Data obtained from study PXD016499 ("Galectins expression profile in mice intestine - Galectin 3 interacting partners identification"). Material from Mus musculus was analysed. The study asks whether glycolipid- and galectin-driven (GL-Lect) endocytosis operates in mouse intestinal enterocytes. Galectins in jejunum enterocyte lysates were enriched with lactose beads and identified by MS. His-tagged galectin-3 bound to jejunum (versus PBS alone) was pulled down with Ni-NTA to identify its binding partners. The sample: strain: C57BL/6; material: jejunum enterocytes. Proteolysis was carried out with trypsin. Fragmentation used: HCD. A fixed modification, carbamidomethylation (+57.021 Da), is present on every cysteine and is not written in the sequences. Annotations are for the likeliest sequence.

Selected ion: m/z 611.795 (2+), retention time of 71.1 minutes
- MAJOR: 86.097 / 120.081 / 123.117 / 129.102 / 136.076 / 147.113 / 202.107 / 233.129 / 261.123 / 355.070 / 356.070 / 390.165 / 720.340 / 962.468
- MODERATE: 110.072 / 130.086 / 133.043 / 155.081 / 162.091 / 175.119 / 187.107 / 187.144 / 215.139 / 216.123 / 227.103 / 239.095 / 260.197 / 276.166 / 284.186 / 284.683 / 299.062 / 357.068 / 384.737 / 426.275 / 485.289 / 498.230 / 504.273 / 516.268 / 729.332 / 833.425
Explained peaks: y1+ +K 147.113 | y2+ +L 260.197 | y6+ 720.340 | y7+ +L 833.425 | y8+ +E 962.468 | b2+ +(+26)-YA 261.123 | b3+ +E 390.165 | y1-H2O+ 129.102 | y1-NH3+ 130.086 | a1+ 162.091 | a2+ 233.129 | L/I immonium 86.097 | Y immonium 136.076
Best candidate: (+26)-YAELSEEDLK
Est. probability: 85%
Also possible: something unlisted (confidence 15%)
Mods: an acetaldehyde adduct on the N-terminus | Intensity explained: 46% | Protein's organism: Mus musculus